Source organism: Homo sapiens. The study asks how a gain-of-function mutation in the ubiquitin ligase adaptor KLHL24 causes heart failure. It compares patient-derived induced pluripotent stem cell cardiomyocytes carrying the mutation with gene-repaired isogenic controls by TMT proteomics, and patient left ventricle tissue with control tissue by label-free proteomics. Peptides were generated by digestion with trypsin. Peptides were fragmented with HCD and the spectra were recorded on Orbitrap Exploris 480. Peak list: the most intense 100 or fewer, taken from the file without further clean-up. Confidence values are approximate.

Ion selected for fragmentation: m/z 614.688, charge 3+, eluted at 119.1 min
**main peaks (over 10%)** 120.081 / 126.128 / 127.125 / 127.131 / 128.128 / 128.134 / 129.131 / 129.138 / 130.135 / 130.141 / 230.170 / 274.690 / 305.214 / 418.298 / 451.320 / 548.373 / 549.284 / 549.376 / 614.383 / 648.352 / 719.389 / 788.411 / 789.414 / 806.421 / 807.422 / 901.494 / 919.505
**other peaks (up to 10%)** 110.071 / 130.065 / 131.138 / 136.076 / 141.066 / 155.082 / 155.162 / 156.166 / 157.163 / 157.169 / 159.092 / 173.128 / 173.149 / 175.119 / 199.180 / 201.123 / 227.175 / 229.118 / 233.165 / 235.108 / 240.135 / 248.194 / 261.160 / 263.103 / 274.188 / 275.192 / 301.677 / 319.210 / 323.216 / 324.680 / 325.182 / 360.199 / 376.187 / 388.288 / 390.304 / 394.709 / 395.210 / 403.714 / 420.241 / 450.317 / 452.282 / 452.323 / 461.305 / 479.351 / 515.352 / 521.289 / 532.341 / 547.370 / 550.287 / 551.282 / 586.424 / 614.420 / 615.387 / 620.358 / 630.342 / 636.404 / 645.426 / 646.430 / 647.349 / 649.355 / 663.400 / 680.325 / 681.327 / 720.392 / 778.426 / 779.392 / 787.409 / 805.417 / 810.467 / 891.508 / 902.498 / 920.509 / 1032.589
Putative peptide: [TMTpro]-DEVASLLFDPK[TMTpro]
Certainty: very high
Modifications: a TMTpro tag on the N-terminus and a TMTpro tag on K11
Molecular formula: C72[13C]14H138N14[15N]4O25
Matched intensity: 79%
Bonds covered: 10 of 10
From protein: HEAT repeat-containing protein 1 (HEATR1, Q9H583)
Precursor neutral mass: 1841.042 Da
Order taken from the database: none
Annotated peaks: [(120.081, "imm(F)"), (126.128, "reporter ion"), (127.125, "reporter ion"), (127.131, "reporter ion"), (128.128, "reporter ion"), (128.134, "reporter ion"), (129.131, "reporter ion"), (129.138, "reporter ion"), (130.135, "reporter ion"), (130.141, "reporter ion"), (131.138, "reporter ion"), (173.128, "int SL-CO"), (199.180, "int LL-CO"), (201.123, "int SL"), (227.175, "int LL"), (229.118, "int EV"), (233.165, "int LF-CO"), (235.108, "int FD-CO"), (261.160, "int LF"), (263.103, "int FD"), (274.690, "y2²⁺"), (275.192, "y2²⁺+i"), (305.214, "tag ion"), (376.187, "int LFD"), (420.241, "b1"), (451.320, "y1"), (452.323, "y1+i"), (521.289, "a2"), (548.373, "y2"), (549.284, "b2"), (549.376, "y2+i"), (550.287, "b2+i"), (620.358, "a3"), (630.342, "b3-H2O"), (648.352, "b3"), (649.355, "b3+i"), (663.400, "y3"), (719.389, "b4"), (720.392, "b4+i"), (778.426, "a5"), (788.411, "b5-H2O"), (789.414, "b5-H2O+i"), (806.421, "b5"), (807.422, "b5+i"), (810.467, "y4"), (891.508, "a6"), (901.494, "b6-H2O"), (902.498, "b6-H2O+i"), (919.505, "b6"), (920.509, "b6+i"), (1032.589, "b7")]